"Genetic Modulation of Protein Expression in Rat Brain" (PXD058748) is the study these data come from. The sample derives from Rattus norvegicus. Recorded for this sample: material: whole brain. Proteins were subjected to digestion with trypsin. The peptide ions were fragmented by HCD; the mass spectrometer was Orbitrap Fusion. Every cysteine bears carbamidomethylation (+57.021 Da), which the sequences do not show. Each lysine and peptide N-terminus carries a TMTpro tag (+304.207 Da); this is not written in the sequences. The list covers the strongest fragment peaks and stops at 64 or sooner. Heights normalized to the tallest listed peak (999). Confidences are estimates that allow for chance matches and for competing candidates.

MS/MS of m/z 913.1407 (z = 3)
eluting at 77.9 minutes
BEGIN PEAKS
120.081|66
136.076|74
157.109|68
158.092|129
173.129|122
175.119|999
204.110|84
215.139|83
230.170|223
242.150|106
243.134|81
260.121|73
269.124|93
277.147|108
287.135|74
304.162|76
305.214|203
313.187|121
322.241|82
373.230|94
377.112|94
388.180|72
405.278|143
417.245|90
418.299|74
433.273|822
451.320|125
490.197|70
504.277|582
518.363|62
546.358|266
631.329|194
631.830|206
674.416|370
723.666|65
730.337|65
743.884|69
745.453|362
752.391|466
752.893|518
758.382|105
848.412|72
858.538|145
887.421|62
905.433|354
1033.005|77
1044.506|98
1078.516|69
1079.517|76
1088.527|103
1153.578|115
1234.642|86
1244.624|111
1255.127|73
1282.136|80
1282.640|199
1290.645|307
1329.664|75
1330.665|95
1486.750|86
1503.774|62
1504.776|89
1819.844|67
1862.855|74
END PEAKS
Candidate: QLQALTCDLESLRGTNESLER 99%
Modified residues: only the fixed ones
Elemental formula: C107[13C]7H194N32[15N]2O41S
Theoretical neutral mass: 2736.4037 Da
Mass error: -1.3 ppm
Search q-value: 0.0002
Protein: Glial fibrillary acidic protein (Gfap, P47819)
Taxon: Rattus norvegicus
Residues whose order the peaks leave open: T6-D8, L9-E10, S11-R13, T15-E17
Fragment matches:
y1 175.119
b1 433.273
y4 504.277
y13++ isotope 752.893
y13++ 752.391
b3 674.416
b4 745.453
y8 905.433
b2 546.358
y11++ isotope 631.830
cleaved tag 305.214
y11++ 631.329
b5 858.538
a1 405.278
y1-NH3 158.092
int LQA 313.187
y11-NH3 1244.624
int LQ 242.150
y9-NH3 1044.506
int TCD 377.112
y3 417.245
y13 isotope 1504.776
y13-NH3 1486.750
b8 1234.642
int LT 215.139
int LE 243.134
y2 304.162
y16-NH3 1862.855
y2-NH3 287.135
y7 848.412
int LTCD 490.197
y13-NH3++ 743.884
y1-H2O 157.109
y6-NH3 730.337
y8-H2O 887.421
y13 1503.774
a2 518.363